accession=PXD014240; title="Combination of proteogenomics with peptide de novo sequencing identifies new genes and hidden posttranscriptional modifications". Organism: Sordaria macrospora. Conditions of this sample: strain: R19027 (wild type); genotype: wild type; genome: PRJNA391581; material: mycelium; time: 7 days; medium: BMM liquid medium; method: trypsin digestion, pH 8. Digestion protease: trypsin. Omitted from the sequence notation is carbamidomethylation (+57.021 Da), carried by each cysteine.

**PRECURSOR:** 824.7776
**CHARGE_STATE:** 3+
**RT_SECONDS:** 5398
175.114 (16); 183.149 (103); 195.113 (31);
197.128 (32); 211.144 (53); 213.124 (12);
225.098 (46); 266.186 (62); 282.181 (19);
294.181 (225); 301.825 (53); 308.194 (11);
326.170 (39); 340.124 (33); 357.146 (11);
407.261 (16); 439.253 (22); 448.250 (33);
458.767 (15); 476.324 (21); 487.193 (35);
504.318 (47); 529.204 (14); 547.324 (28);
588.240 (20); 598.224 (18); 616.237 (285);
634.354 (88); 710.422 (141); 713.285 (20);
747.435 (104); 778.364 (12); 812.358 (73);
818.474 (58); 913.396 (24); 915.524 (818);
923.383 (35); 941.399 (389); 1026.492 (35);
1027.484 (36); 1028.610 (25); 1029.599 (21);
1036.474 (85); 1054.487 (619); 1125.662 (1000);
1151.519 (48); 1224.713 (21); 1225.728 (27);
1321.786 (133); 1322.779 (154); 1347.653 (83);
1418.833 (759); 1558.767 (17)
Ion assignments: 448.250 [y4], 547.324 [y5], 634.354 [y6], 747.435 [y7], 818.474 [y8], 915.524 [y9], 1028.610 [y10], 1125.662 [y11], 1321.786 [y13], 1418.833 [y14], 225.098 [b2], 340.124 [b3], 487.193 [b4], 616.237 [b5], 713.285 [b6], 357.146 [b6++], 812.358 [b7], 941.399 [b8], 1054.487 [b9], 1347.653 [b12], 598.224 [b5-H2O], 923.383 [b8-H2O], 1036.474 [b9-H2O], 588.240 [a5], 1026.492 [a9], 183.149 [LP-CO internal], 195.113 [PP internal], 197.128 [PV internal], 211.144 [LP internal], 282.181 [LPA internal], 294.181 [PPV internal], 308.194 [LPP internal], 326.170 [EPV internal], 439.253 [PVEL internal], 504.318 [PPVPL internal], 529.204 [HDFE internal], 1322.779 [y13 M+1]
Possible peptides:
1. SHDFEPVELPPVPLPALSVSSVR [almost certain, 99%]
Molecular formula: C113H178N28O34
Precursor mass error: +2.0 ppm
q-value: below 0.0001
Source protein: PH domain-containing protein (SMACR_05397, A0A8S8ZP47)
Residues: 1148-1170
Protein's organism: Sordaria macrospora